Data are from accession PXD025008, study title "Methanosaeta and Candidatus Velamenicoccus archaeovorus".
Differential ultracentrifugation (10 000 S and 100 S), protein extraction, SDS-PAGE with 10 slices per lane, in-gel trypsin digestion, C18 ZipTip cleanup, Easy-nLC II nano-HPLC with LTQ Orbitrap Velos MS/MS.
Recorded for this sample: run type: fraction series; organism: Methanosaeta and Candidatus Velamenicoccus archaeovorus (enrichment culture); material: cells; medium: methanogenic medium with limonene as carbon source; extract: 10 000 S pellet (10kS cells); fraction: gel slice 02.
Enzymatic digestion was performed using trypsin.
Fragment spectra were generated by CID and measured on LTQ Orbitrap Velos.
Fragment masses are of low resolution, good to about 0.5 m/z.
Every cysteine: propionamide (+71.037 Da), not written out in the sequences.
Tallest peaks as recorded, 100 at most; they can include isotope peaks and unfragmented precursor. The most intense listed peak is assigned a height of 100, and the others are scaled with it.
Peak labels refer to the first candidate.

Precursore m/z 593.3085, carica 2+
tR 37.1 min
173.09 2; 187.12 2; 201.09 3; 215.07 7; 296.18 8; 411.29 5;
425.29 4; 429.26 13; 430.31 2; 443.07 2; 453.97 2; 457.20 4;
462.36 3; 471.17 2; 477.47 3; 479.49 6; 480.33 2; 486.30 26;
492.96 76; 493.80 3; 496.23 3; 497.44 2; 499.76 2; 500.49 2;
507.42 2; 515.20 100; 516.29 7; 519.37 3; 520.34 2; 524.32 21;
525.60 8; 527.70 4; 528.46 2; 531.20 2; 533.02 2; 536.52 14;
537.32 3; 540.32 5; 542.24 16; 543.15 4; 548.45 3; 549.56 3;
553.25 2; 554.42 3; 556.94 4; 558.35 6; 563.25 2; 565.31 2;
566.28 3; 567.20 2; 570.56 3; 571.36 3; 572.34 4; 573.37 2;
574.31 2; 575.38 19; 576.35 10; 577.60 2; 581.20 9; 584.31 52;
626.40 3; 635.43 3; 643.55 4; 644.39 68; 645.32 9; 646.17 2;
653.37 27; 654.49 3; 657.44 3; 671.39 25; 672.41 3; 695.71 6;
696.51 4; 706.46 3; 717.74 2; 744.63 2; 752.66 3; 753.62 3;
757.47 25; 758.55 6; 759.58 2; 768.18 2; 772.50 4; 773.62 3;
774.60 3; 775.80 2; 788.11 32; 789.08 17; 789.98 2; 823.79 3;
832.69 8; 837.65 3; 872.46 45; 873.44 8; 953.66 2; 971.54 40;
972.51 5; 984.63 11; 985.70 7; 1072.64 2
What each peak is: y4 = 515.20, y5 +E = 644.39, y6 +L = 757.47, y7 +D = 872.46, y8 +V = 971.54, y8++ = 486.30, y9 +T = 1072.64, b4 = 429.26, b5 +L = 542.24, b6 +E = 671.39, y5-H2O = 626.40, b3-H2O = 296.18, b4-H2O = 411.29, b5-H2O = 524.32, b6-H2O = 653.37, a2 = 187.12, precursor-H2O++ = 584.31, b4 iso1 = 430.31, y4 iso1 = 516.29, b5 iso1 = 543.15, y5 iso1 = 645.32, b6-H2O iso1 = 654.49, b6 iso1 = 672.41, y6 iso1 = 758.55, y7 iso1 = 873.44, y8 iso1 = 972.51
What it could be:
* LTVDLEPNER (confidence 0.99)
Chemical formula: C50H84N14O19 | Calculated monoisotopic mass: 1184.6037 Da | Precursor error: -1.1 ppm | Bond coverage: 6 of 9 | Observed mass: 1184.602 Da | Residues the ladder does not order: P7-R10